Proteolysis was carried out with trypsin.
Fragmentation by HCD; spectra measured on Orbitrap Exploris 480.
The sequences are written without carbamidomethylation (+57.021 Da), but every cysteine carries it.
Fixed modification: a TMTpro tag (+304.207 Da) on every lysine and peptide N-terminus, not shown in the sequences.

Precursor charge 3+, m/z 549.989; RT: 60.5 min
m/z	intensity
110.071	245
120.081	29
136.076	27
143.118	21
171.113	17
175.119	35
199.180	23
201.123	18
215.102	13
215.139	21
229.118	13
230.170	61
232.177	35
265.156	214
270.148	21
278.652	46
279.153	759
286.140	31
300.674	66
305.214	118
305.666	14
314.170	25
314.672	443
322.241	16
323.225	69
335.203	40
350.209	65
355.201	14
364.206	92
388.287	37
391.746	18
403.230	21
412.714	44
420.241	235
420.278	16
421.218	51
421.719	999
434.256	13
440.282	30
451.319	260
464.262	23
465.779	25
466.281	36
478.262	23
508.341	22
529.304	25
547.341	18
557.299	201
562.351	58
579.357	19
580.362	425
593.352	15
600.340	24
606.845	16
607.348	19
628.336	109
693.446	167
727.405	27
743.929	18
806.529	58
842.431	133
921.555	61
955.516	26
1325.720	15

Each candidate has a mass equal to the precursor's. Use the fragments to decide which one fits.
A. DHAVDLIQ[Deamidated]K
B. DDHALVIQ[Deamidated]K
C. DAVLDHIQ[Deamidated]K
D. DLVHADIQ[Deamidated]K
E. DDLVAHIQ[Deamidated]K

A, i.e. DHAVDLIQ[Deamidated]K. Count the b and y ions that match: 16 for A, 6 for B, 7 for C, 6 for D and 6 for E.

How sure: 99%
Fragment ions:
y1	451.32
y2	580.36
y3	693.45
y4	806.53
y5	921.56
b1	420.24
b2	557.30
b2++	279.15
b3	628.34
b3++	314.67
b4	727.41
b4++	364.21
b5	842.43
b5++	421.72
b6	955.52
b6++	478.26
y2-H2O	562.35
b2-H2O++	270.15
b3-H2O++	305.67
b4-H2O++	355.20
b5-H2O++	412.71
a2	529.30
a3	600.34
internal AV-CO	143.12
internal AV	171.11
internal DL-CO	201.12
internal VD	215.10
internal DL	229.12
internal AVD	286.14
imm H	110.07
tag ion	305.21